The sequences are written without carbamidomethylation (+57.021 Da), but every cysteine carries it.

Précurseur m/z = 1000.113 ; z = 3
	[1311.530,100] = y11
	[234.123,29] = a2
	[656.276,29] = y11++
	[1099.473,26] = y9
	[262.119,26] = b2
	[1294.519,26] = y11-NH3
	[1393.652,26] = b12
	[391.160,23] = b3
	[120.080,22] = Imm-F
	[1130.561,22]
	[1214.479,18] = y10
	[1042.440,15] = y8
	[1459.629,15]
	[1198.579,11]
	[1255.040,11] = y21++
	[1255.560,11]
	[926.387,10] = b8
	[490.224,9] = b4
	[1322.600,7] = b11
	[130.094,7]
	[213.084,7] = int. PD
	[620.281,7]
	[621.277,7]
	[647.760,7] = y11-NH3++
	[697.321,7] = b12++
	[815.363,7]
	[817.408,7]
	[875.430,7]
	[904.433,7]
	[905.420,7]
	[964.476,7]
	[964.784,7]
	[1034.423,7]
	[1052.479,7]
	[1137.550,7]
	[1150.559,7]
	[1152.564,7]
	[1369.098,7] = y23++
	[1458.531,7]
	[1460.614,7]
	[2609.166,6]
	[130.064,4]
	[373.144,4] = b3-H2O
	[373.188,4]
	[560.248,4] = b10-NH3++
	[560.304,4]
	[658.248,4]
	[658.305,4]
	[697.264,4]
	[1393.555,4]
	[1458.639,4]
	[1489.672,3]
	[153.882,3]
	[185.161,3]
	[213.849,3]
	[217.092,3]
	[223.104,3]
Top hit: NFEVSPDHPLWAFFPDGNNSQTCYR - good
Mods: only the fixed ones | Theoretical neutral mass: 2997.3140 Da | Explained intensity: 63% | Backbone bonds with an ion: 10 of 24 | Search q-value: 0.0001 | Precursor neutral mass: 2997.317 Da | Stretches of unproven order: N1-F2, S5-H8, P9-W11, N18-R25

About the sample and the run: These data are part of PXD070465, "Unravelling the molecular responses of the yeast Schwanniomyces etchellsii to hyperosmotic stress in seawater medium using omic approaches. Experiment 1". Sample details: organism: Schwanniomyces etchellsii; strain: CECT 11406; material: yeast cells. Peptides were produced with trypsin as the protease. Recorded on TripleTOF 6600+.